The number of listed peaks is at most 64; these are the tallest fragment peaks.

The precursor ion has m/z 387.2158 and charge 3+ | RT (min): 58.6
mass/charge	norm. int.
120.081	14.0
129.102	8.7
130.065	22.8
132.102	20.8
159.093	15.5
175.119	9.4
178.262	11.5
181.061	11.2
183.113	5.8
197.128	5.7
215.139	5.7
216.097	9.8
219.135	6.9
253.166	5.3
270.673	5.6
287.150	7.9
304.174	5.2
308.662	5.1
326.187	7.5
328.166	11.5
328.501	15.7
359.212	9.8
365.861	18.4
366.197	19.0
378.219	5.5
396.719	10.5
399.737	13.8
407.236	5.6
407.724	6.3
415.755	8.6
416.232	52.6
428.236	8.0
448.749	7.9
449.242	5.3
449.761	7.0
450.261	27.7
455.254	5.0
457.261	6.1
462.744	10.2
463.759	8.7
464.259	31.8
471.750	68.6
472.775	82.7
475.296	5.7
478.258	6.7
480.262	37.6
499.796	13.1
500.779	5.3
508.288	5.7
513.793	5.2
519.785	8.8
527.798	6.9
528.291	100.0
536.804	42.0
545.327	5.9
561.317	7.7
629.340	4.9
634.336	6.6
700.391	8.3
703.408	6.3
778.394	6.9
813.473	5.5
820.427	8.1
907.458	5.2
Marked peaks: y1+ 132.10, y2+ 219.14, y4+ 561.32, y5++ 359.21, y6++ 415.76, y7++ 472.78, y8++ 536.80, b2+ 216.10, b6++ 378.22, y5-NH3+ 700.39, y6-NH3+ 813.47, y6-NH3++ 407.24, y7-NH3++ 464.26, y8-H2O++ 527.80, y8-NH3++ 528.29, b7-NH3++ 462.74, W immonium 159.09
Proposed peptides:
#1 SQNLRRWSL | 99%
Modified residues: none
Precursor error: -0.2 ppm
Intensity explained: 40%
Cleavages seen: 8 of 8
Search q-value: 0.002
Order not fixed by the main ion series: none

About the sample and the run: In terms of species, the sample is from Homo sapiens. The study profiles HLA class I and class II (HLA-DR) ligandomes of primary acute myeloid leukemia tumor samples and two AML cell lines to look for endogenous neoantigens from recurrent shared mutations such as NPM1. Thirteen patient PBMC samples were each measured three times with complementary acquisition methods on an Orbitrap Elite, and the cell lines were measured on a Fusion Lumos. Sample conditions: clinical group: acute myeloid leukemia; extract: HLA-bound peptides (immunoprecipitation). Data were acquired on peptides that had not been treated with a protease. The spectra were recorded with HCD fragmentation.